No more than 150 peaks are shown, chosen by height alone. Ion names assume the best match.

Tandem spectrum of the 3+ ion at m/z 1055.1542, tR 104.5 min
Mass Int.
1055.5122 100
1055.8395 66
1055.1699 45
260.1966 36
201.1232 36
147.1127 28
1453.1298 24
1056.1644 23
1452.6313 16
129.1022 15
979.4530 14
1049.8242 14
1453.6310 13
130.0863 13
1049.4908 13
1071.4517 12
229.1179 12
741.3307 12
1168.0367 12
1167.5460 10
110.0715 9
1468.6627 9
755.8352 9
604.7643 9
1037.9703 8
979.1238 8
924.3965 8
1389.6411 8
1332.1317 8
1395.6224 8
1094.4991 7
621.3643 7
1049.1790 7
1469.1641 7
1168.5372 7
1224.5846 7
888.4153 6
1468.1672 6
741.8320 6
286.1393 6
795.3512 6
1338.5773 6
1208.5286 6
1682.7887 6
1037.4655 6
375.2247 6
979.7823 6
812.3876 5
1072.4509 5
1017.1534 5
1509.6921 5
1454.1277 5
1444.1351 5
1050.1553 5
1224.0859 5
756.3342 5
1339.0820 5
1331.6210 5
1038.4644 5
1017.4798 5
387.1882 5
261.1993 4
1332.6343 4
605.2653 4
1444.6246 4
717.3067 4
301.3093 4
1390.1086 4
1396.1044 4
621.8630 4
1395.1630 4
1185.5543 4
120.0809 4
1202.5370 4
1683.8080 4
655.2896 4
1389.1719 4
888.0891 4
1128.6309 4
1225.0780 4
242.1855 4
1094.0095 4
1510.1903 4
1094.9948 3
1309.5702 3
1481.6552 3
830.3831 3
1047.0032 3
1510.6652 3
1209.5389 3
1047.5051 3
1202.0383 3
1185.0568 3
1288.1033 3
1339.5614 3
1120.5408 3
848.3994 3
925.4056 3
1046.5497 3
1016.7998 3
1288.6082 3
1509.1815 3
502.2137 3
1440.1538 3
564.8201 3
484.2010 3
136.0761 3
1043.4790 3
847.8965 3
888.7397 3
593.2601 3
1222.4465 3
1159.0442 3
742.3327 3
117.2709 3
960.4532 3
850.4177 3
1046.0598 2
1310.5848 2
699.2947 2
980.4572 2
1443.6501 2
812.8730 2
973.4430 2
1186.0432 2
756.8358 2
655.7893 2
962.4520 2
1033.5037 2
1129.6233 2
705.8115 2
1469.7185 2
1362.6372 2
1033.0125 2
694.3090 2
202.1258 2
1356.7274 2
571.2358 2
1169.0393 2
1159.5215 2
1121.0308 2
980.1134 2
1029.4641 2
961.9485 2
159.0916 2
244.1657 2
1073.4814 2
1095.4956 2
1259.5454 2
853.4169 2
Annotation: imm. H (110.0715); imm. F (120.0809); y1-H2O (129.1022); y1-NH3 (130.0863); imm. Y (136.0761); y1 (147.1127); a2 (201.1232); a2 13C (202.1258); b2 (229.1179); y2-H2O (242.1855); y2 (260.1966); y2 13C (261.1993); b3 (286.1393); y3 (375.2247); b4 (387.1882); b5-H2O (484.2010); b5 (502.2137); b6-H2O (571.2358); y5 (593.2601); y10^2 (604.7643); y10^2 13C (605.2653); y11^2 (655.2896); y11^2 13C (655.7893); y6 (694.3090); b7-H2O (699.2947); y12^2 (705.8115); b7 (717.3067); y13^2 (741.3307); y13^2 13C (741.8320); y13^2 13C2 (742.3327); y7 (795.3512); b8-H2O (812.3876); b8 (830.3831); y8 (924.3965); y8 13C (925.4056); y26^3 (979.1238); y26^3 13C (979.4530); y26^3 13C2 (979.7823); y26^3 13C3 (980.1134); y18^2 (1037.4655); y18^2 13C (1037.9703); y18^2 13C2 (1038.4644); b19^2 (1047.0032); b19^2 13C (1047.5051); p-NH3^3 (1049.4908); p-NH3^3 13C (1049.8242); p-NH3^3 13C2 (1050.1553); y9 (1071.4517); y9 13C (1072.4509); y19^2 (1094.0095); b20^2 (1120.5408); y20^2 (1167.5460); b21^2 (1185.0568); b21^2 13C (1185.5543); y10 (1208.5286); y10 13C (1209.5389); y21^2 (1224.0859); y21^2 13C (1224.5846); y21^2 13C2 (1225.0780); y22^2 (1288.1033); y22^2 13C (1288.6082); y11 (1309.5702); y11 13C (1310.5848); y23^2 (1331.6210); y23^2 13C (1332.1317); y23^2 13C2 (1332.6343); b26-H2O^2 (1443.6501); b26-NH3^2 (1444.1351); b26-NH3^2 13C (1444.6246); b26^2 (1452.6313); b26^2 13C (1453.1298); b26^2 13C2 (1453.6310); b26^2 13C3 (1454.1277); y26^2 (1468.1672); y26^2 13C (1468.6627); y26^2 13C2 (1469.1641); y13 (1481.6552); b27^2 (1509.1815); b27^2 13C (1509.6921); b27^2 13C2 (1510.1903); b15 (1682.7887)
Likeliest peptide: DLGTDSQIFISRAYDATTHFETTCDDIK
Est. probability: 0.99
Modifications: none | Molecular formula: C136H207N35O50S | Precursor error: -1.4 ppm | Share of listed intensity explained: 54% | Bond coverage: 21 of 27 | Taxon: Mus musculus | Measured neutral mass: 3162.441 Da

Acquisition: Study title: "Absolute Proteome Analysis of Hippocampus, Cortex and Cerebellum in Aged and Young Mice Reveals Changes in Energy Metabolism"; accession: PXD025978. Source organism: Mus musculus. Sample conditions: strain: C57BL/10J; extract: SDS lysate, MED FASP LysC and trypsin digest. For digestion, trypsin was used. Spectra were recorded on Q Exactive HF using HCD fragmentation.